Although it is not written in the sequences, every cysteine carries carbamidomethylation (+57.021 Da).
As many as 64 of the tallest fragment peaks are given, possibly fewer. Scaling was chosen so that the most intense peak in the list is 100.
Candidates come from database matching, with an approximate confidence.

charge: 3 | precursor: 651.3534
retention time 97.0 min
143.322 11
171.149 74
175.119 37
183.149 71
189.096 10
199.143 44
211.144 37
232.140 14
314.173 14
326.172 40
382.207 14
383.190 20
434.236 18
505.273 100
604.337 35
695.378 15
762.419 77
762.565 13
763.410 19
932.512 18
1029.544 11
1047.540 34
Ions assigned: 171.149 [a2]; 175.119 [y1]; 183.149 [internal PL-CO]; 199.143 [b2]; 211.144 [internal PL]; 232.140 [y2]; 314.173 [b3]; 326.172 [internal DPL]; 382.207 [internal PLGN]; 383.190 [internal DPLG]; 434.236 [y4]; 505.273 [y5]; 604.337 [y6]; 695.378 [b7]; 762.419 [y8]; 932.512 [y10]; 1029.544 [y11-H2O]; 1047.540 [y11]
Putative peptide: VVDPLGNPIDGLGTVATTGR
Estimated probability: 99%
PTMs: none; Precursor error: +0.5 ppm; Order taken from the database: P4-N7, P8-I9, G11-L12, G13-T14

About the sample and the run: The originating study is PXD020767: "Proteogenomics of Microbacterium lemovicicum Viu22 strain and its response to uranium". Taxon: Microbacterium sp. LEw-1055. Recorded for this sample: strain: Viu22. Proteolysis: trypsin. Data were collected on Q Exactive HF.